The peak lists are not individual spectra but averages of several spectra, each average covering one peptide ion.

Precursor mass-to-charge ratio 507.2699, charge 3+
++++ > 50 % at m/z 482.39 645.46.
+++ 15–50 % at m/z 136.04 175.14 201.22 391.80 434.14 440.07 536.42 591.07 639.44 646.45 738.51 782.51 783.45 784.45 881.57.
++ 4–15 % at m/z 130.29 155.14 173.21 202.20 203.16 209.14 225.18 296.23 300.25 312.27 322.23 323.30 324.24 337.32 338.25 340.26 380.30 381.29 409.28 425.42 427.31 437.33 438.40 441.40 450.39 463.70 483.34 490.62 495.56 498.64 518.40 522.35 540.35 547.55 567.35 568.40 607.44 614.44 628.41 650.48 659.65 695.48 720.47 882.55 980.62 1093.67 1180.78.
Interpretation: MAHSLVVHYGLHR (confidence 99%)
Mods: none | Calculated monoisotopic mass: 1518.7878 Da
Annotation:
  175.14 y1
  312.27 y2
  425.42 y3
  482.39 y4
  645.46 y5
  782.51 y6
  391.80 y6++
  881.57 y7
  441.40 y7++
  980.62 y8
  1093.67 y9
  547.55 y9++
  1180.78 y10
  591.07 y10++
  659.65 y11++
  440.07 y11+++
  463.70 y12+++
  340.26 b3
  427.31 b4
  540.35 b5
  639.44 b6
  738.51 b7
  438.40 b8++
  628.41 y5-NH3
  650.48 y11-H2O++
  322.23 b3-H2O
  409.28 b4-H2O
  522.35 b5-H2O
  720.47 b7-H2O
  136.04 immonium Y
  483.34 y4 isotope
  646.45 y5 isotope
  783.45 y6 isotope
  882.55 y7 isotope

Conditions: Species sampled: Zea mays. Fragmented using HCD. The fragment scans are low resolution (about ±0.5 m/z).